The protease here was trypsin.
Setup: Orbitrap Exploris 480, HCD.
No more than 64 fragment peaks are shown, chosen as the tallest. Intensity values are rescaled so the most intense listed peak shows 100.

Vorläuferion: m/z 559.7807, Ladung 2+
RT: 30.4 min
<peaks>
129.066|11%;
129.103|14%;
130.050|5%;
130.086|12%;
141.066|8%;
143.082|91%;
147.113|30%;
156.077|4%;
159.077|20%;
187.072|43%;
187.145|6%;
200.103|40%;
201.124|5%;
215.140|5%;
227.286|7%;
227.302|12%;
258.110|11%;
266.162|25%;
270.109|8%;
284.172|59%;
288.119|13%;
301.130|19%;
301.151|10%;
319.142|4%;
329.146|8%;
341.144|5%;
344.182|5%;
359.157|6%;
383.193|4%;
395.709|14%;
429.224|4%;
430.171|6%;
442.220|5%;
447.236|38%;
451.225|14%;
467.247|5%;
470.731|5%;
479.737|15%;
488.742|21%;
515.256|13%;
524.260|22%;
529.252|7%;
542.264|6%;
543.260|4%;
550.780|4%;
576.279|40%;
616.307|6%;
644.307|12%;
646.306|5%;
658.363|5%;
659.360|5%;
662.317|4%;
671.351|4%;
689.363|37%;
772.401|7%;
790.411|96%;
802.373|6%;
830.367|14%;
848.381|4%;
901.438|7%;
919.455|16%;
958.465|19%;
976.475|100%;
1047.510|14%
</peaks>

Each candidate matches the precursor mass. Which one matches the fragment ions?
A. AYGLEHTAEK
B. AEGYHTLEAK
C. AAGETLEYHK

AAGETLEYHK, choice C. b and y ions that find a matching peak: 3 for A, 4 for B and 15 for C.

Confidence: 90%
Fragment matches:
976.475 y8
790.411 y6
143.082 b2
284.172 y2
187.072 int GE
200.103 b3
576.279 y4
447.236 y3
689.363 y5
147.113 y1
266.162 y2-H2O
524.260 y9^2+
488.742 y8^2+
159.077 int GE-CO
301.130 int YH
958.465 y8-H2O
919.455 y7
479.737 y8-H2O^2+
1047.510 y9
451.225 y7-H2O^2+
129.103 y1-H2O
395.709 y6^2+
515.256 y9-H2O^2+
288.119 int GET
130.086 y1-NH3
129.066 int AG
258.110 int AGE
301.151 a4
329.146 b4
270.109 int GET-H2O
772.401 y6-H2O
901.438 y7-H2O
187.145 int TL-CO
359.157 int AGET
430.171 int EYH
215.140 int TL
344.182 int ETL
429.224 y3-H2O
671.351 y5-H2O
543.260 int LEYH